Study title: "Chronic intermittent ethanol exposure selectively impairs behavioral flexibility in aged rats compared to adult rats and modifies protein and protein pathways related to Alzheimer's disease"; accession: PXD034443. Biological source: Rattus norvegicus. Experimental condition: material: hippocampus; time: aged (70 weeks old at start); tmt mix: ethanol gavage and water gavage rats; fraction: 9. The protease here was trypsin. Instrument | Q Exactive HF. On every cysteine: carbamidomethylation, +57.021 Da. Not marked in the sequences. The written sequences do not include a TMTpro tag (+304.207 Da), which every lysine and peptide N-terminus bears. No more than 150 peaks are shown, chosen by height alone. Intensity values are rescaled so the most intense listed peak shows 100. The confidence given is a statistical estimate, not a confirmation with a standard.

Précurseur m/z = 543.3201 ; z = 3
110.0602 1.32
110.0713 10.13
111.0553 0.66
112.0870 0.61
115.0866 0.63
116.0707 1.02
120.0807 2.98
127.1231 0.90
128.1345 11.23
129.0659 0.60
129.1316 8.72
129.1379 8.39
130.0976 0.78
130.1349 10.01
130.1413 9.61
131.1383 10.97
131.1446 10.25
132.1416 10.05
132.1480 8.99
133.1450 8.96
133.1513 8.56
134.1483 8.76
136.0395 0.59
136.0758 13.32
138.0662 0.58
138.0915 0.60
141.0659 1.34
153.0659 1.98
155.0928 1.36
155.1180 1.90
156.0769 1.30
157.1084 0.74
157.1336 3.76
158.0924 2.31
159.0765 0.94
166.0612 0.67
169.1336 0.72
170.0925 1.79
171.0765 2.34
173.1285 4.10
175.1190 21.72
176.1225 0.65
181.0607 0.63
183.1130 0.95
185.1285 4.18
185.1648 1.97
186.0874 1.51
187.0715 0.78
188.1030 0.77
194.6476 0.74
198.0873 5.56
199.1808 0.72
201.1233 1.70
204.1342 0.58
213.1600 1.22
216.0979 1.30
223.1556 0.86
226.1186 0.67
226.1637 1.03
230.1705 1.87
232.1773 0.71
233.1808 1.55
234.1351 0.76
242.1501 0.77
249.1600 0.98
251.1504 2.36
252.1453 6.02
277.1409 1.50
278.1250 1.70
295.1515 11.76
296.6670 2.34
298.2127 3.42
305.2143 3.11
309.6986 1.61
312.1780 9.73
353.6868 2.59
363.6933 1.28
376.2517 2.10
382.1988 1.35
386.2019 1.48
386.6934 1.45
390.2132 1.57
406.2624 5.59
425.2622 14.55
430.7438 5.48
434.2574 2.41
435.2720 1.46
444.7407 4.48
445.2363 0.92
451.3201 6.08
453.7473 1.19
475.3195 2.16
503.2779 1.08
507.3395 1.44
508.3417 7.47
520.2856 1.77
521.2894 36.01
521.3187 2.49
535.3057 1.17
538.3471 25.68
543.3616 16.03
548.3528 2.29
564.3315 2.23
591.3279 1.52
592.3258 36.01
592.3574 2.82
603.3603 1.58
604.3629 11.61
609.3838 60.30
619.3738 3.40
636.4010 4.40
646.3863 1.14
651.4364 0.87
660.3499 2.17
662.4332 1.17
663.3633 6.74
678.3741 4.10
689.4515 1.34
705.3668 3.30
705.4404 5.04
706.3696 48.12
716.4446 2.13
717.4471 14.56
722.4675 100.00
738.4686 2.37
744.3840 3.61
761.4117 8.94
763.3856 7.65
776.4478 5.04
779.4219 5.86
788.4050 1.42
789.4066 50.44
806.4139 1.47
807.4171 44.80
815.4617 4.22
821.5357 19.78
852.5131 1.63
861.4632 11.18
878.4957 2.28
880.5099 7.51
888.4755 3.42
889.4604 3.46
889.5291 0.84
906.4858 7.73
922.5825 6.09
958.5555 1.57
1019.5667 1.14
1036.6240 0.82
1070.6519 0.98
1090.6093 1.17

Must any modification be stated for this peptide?
No, none.

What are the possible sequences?
TDANTVLALIHR, probability 0.99

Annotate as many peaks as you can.
- 175.1190: y(1) +R
- 312.1780: y(2) +H
- 425.2622: y(3) +I
- 538.3471: y(4) +L
- 609.3838: y(5) +A
- 722.4675: y(6) +L
- 821.5357: y(7) +V
- 922.5825: y(8) +T
- 1036.6240: y(9) +N
- 406.2624: b(1) +T
- 521.2894: b(2) +D
- 592.3258: b(3) +A
- 706.3696: b(4) +N
- 807.4171: b(5) +T
- 906.4858: b(6) +V
- 1019.5667: b(7) +L
- 1090.6093: b(8) +A
- 157.1084: y(1)-H2O
- 158.0924: y(1)-NH3
- 295.1515: y(2)-NH3
- 521.3187: y(4)-NH3
- 592.3574: y(5)-NH3
- 705.4404: y(6)-NH3
- 503.2779: b(2)-H2O
- 789.4066: b(5)-H2O
- 888.4755: b(6)-H2O
- 889.4604: b(6)-NH3
- 564.3315: a(3)
- 678.3741: a(4)
- 779.4219: a(5)
- 878.4957: a(6)
- 157.1336: internal LA-CO
- 159.0765: internal DA-CO
- 173.1285: internal TV-CO
- 183.1130: internal TV-H2O
- 185.1285: internal LA
- 185.1648: internal VL-CO
- 186.0874: internal AN
- 187.0715: internal DA
- 188.1030: internal NT-CO
- 198.0873: internal NT-H2O
- 201.1233: internal TV
- 213.1600: internal VL
- 216.0979: internal NT
- 223.1556: internal IH-CO
- 251.1504: internal IH
- 298.2127: internal LAL
- 386.2019: internal ANTV
- 435.2720: internal ALIH
- 110.0713: imm(H)
- 112.0870: imm(R-NH3)
- 305.2143: intact tag
- 127.1231: tag reporter
- 128.1345: tag reporter
- 129.1316: tag reporter
- 129.1379: tag reporter
- 130.1349: tag reporter
- 130.1413: tag reporter
- 131.1383: tag reporter
- 131.1446: tag reporter
- 132.1416: tag reporter
- 132.1480: tag reporter
- 133.1450: tag reporter
- 133.1513: tag reporter
- 134.1483: tag reporter
- 176.1225: y(1) isotope

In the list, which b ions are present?
b1, b2, b3, b4, b5, b6, b7 and b8.

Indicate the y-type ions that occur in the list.
y1, y2, y3, y4, y5, y6, y7, y8 and y9.

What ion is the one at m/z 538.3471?
It is y(4) at m/z 538.3471: the last 4 residues (LIHR), charge 1+.